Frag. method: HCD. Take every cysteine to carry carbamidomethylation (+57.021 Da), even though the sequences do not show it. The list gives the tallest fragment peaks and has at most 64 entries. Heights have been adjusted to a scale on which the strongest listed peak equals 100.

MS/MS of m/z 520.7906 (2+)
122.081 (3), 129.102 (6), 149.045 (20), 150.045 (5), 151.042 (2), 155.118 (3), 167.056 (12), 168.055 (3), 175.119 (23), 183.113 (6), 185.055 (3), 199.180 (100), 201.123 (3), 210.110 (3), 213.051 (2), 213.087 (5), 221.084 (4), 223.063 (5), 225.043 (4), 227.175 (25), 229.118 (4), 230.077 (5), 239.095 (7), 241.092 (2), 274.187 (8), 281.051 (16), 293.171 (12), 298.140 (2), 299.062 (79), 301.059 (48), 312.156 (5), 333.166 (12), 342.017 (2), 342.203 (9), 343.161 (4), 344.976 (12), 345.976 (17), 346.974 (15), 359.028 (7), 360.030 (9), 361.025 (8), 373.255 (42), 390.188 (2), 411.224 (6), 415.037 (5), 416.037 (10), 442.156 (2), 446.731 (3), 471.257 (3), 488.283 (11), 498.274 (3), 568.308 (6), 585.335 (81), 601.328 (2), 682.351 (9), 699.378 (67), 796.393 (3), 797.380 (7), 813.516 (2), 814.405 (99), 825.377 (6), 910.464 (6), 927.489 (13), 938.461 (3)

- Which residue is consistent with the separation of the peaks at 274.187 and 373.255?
  The separation is 99.068, consistent with valine (V) at residue mass 99.068.

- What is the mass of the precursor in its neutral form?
  A neutral mass of 1039.567 Da follows from (m/z − 1.00728) × 2.

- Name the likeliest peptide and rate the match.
  LLDNPDVVR - 99%

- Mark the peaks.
  y1 175.119, y2 274.187, y3 373.255, y4 488.283, y5 585.335, y5 2+ 293.171, y6 699.378, y7 814.405, y8 927.489, b2 227.175, b3 342.203, y4-NH3 471.257, y5-NH3 568.308, y6-NH3 682.351, y7-H2O 796.393, y7-NH3 797.380, y8-NH3 910.464, a2 199.180, internal-LD-CO 201.123, internal-PD 213.087, internal-LD 229.118, internal-DN 230.077, internal-PDV 312.156, internal-LDN 343.161, internal-PDVV 411.224, internal-DNPD 442.156